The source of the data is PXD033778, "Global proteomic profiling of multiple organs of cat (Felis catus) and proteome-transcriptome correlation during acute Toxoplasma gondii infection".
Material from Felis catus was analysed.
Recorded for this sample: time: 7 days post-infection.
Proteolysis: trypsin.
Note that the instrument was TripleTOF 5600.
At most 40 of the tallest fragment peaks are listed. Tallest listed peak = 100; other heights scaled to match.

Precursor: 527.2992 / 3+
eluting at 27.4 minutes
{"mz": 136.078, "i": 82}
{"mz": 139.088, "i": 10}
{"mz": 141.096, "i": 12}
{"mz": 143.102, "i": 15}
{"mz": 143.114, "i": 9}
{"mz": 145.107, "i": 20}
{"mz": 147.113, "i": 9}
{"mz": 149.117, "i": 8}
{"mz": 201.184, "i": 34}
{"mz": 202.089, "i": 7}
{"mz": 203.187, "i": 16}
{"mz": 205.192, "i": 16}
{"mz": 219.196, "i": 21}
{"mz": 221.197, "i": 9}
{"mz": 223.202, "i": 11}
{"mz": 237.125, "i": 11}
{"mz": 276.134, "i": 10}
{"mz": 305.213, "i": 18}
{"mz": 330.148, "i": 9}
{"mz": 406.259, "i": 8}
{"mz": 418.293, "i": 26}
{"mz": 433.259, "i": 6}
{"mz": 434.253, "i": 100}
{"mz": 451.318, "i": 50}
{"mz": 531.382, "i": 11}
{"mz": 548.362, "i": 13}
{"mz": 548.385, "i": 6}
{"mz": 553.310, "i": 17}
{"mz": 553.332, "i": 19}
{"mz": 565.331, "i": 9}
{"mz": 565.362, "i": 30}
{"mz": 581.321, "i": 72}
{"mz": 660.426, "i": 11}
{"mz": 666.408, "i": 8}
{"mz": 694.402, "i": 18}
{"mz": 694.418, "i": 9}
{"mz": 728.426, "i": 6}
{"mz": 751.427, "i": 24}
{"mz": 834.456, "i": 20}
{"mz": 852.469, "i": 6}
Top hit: [+304.2054]-EFLGTYNK[+304.2054], probability 0.99
Formula: C59[13C]14H114N16[15N]2O20 | Monoisotopic mass: 1578.8867 Da | Error: -6.9 ppm | Backbone bonds with an ion: 7 of 7 | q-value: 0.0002 | Observed mass: 1578.876 Da | Residues the ladder does not order: none
Interpreted peaks: 136.078 immonium Y | 305.213 tag ion | 406.259 a1 | 434.253 b1 | 451.318 y1 | 553.332 a2 | 565.362 y2 | 581.321 b2 | 666.408 a3 | 694.402 b3 | 728.426 y3 | 751.427 b4 | 834.456 b5-H2O | 852.469 b5